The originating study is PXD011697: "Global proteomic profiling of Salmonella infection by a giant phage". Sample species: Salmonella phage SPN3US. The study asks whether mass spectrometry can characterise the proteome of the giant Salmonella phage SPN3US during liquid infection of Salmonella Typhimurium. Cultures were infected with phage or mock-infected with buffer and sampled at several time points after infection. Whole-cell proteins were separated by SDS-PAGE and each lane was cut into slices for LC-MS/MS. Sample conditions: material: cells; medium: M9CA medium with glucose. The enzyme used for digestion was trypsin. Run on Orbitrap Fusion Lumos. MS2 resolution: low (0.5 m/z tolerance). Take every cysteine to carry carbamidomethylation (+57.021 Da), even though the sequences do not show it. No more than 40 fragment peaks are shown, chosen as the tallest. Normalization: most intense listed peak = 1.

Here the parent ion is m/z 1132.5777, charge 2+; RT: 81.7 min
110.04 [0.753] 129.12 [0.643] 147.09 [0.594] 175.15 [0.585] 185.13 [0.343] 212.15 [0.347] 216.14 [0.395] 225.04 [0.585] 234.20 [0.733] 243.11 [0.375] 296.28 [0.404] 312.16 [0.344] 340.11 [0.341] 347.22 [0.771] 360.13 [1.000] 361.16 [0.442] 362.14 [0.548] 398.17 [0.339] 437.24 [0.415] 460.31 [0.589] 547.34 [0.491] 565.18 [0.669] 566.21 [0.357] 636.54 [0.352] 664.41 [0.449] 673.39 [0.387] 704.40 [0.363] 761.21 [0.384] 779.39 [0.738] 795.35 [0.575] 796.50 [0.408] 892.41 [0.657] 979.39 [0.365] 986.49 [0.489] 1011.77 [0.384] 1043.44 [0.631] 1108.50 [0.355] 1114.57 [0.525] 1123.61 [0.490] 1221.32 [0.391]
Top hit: [+42.0106]-ISHGQVDLSELGPNADELLSK 0.85
Molecular formula: C97H158N26O36; Mass error: +3.4 ppm; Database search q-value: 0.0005; Precursor neutral mass: 2263.141 Da; Residues whose order the peaks leave open: I1-S2, H3-G4, P13-A15, D16-E17
Interpreted peaks:
| m/z | ion |
|---|---|
| 347.22 | y3 |
| 110.04 | imm(H) |
| 779.39 | b7 |
| 234.20 | y2 |
| 565.18 | b5 |
| 892.41 | b8 |
| 129.12 | y1-H2O |
| 1043.44 | y10 |
| 147.09 | y1 |
| 460.31 | y4 |
| 362.14 | b3-H2O |
| 547.34 | b5-H2O |
| 1123.61 | parent-H2O++ |
| 986.49 | y9 |
| 664.41 | b6 |
| 437.24 | b4 |
| 1011.77 | y19++ |
| 243.11 | b2 |
| 979.39 | b9 |
| 704.40 | y6 |
| 1108.50 | b10 |